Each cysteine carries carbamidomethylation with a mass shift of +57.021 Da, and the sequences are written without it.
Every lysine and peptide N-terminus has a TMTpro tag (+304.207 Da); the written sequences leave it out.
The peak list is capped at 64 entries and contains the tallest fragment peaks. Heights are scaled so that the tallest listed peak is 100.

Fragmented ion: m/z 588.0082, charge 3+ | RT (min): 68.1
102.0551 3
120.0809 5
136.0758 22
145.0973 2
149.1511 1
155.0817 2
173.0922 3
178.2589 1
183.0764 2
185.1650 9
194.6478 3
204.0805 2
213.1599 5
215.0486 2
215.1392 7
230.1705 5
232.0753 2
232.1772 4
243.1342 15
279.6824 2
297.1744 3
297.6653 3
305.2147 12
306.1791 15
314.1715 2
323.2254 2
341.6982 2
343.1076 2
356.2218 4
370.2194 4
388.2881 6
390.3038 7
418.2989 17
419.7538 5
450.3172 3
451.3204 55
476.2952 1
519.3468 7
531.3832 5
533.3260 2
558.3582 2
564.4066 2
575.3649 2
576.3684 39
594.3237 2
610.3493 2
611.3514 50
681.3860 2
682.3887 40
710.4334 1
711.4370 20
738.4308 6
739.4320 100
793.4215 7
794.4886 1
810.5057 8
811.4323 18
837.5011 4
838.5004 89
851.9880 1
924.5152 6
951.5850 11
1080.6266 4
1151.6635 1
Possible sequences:
1. LTGYVLEACK (firm)
PTMs: only the fixed ones; Elemental formula: C67[13C]14H134N14[15N]4O22S; Calculated mass: 1760.9992 Da; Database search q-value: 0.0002; Observed mass: 1761.003 Da
Labelled peaks:
  739.4320 b4
  838.5004 b5
  451.3204 y1
  611.3514 y2
  682.3887 y3
  576.3684 b3
  136.0758 imm Y
  711.4370 a4
  811.4323 y4
  418.2989 b1
  306.1791 y2++
  243.1342 internal-LE
  305.2147 whole tag
  951.5850 b6
  185.1650 internal-VL-CO
  810.5057 a5
  793.4215 y4-H2O
  390.3038 a1
  519.3468 b2
  215.1392 internal-LE-CO
  924.5152 y5
  213.1599 internal-VL
  1080.6266 b7
  102.0551 imm E
  297.6653 y2-NH3++
  232.0753 internal-AC
  558.3582 b3-H2O
  204.0805 internal-AC-CO
  341.6982 y3++
  314.1715 internal-LEA
  594.3237 y2-NH3
  1151.6635 b8

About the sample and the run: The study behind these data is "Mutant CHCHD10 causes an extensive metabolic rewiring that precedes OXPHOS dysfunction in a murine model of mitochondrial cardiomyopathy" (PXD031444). The biological source of the sample is Mus musculus. Conditions of this sample: material: heart. Proteolysis: trypsin. The spectra come from Orbitrap Fusion Lumos, and fragmentation was by HCD.